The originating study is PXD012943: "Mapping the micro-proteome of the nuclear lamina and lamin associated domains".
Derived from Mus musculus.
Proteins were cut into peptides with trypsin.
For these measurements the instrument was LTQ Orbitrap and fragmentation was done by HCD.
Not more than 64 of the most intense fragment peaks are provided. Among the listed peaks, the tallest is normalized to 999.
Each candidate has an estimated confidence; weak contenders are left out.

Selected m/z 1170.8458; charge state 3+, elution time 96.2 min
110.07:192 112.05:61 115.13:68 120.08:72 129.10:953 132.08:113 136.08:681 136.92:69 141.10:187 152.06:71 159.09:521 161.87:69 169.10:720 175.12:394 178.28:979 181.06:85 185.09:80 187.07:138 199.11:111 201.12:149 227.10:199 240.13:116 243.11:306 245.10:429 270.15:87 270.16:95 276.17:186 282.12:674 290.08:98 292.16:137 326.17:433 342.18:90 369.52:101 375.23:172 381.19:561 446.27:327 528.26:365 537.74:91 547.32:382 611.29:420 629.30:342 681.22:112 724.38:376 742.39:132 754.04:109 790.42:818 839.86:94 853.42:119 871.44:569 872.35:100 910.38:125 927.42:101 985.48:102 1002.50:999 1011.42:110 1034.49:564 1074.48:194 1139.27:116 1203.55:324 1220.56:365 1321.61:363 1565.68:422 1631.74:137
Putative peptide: SGHVFTIEPM[Oxidation]IC[Carbamidomethyl]EGGWQDETW[Dioxidation]PDGWTAVTR
ID confidence: 85%
Could also be: none
Mods: oxidation on M10, carbamidomethylation on C12 and dioxidation on W21 | Chemical formula: C154H220N40O51S2 | Precursor error: -3.9 ppm | Backbone bonds with an ion: 16 of 29 | Precursor neutral mass: 3509.516 Da
Explained peaks:
110.07 192 H immonium
112.05 61 unassigned
115.13 68 unassigned
120.08 72 F immonium
129.10 953 unassigned
132.08 113 unassigned
136.08 681 unassigned
136.92 69 unassigned
141.10 187 unassigned
152.06 71 unassigned
159.09 521 W immonium
161.87 69 unassigned
169.10 720 unassigned
175.12 394 y1
178.28 979 unassigned
181.06 85 unassigned
185.09 80 unassigned
187.07 138 internal-EG
199.11 111 internal-EP-CO
201.12 149 internal-VT
227.10 199 internal-EP
240.13 116 unassigned
243.11 306 unassigned
245.10 429 internal-PM[Oxidation]
270.15 87 unassigned
270.16 95 unassigned
276.17 186 y2
282.12 674 b3
290.08 98 internal-C[Carbamidomethyl]E
292.16 137 unassigned
326.17 433 unassigned
342.18 90 unassigned
369.52 101 unassigned
375.23 172 y3
381.19 561 b4
446.27 327 y4
528.26 365 b5
537.74 91 unassigned
547.32 382 y5
611.29 420 b6-H2O
629.30 342 b6
681.22 112 unassigned
724.38 376 b7-H2O
742.39 132 b7
754.04 109 unassigned
790.42 818 y7
839.86 94 unassigned
853.42 119 b8-H2O
871.44 569 b8
872.35 100 unassigned
910.38 125 unassigned
927.42 101 unassigned
985.48 102 y9-NH3
1002.50 999 y9
1011.42 110 unassigned
1034.49 564 unassigned
1074.48 194 unassigned
1139.27 116 unassigned
1203.55 324 y10-NH3
1220.56 365 y10
1321.61 363 y11
1565.68 422 y13
1631.74 137 unassigned